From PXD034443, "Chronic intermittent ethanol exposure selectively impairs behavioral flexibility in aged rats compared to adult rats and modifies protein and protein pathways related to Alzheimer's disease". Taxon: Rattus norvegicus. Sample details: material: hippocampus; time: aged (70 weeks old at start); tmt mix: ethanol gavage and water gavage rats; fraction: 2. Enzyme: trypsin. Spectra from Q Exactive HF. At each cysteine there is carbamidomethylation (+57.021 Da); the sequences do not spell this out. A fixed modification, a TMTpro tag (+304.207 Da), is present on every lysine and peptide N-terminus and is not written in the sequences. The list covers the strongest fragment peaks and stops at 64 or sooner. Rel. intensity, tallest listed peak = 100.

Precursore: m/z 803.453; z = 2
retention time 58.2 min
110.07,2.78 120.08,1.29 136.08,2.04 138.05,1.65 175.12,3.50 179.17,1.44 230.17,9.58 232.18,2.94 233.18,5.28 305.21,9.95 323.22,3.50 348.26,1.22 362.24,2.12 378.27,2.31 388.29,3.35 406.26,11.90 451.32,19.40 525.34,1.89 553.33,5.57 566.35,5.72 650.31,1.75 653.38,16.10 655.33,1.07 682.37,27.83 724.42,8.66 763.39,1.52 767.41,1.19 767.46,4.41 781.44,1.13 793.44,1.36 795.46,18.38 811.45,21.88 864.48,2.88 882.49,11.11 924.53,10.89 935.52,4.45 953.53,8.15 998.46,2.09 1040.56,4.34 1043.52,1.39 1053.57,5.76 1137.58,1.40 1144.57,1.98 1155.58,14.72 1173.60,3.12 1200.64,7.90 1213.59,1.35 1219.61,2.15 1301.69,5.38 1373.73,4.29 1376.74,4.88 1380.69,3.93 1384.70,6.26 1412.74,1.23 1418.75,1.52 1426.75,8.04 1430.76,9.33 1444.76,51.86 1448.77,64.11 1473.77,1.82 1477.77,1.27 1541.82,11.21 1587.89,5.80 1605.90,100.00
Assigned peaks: imm(F) at 120.08, tag ion at 305.21, a1+ at 378.27, b1+ at 406.26, y1+ at 451.32, a2+ at 525.34, b2+ at 553.33, y2+ at 566.35, y3+ at 653.38, b3+ at 682.37, y4+ at 724.42, a4+ at 767.46, y5-H2O+ at 793.44, b4+ at 795.46, y5+ at 811.45, b5-H2O+ at 864.48, b5+ at 882.49, y6+ at 924.53, b6-H2O+ at 935.52, b6+ at 953.53, b7+ at 1040.56, y7+ at 1053.57, b8-H2O+ at 1137.58, b8+ at 1155.58, y8+ at 1200.64, precursor+ at 1605.90
Possible peptides:
- TFEISASDK (firm, 99%)
Chemical formula: C59[13C]14H118N12[15N]4O23
Calculated monoisotopic mass: 1604.8907 Da
Intensity explained: 58%
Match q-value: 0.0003
Protein match: Switching B-cell complex subunit SWAP70 (Swap70, D3ZRE7)
Residues: 319-327
Measured neutral mass: 1604.891 Da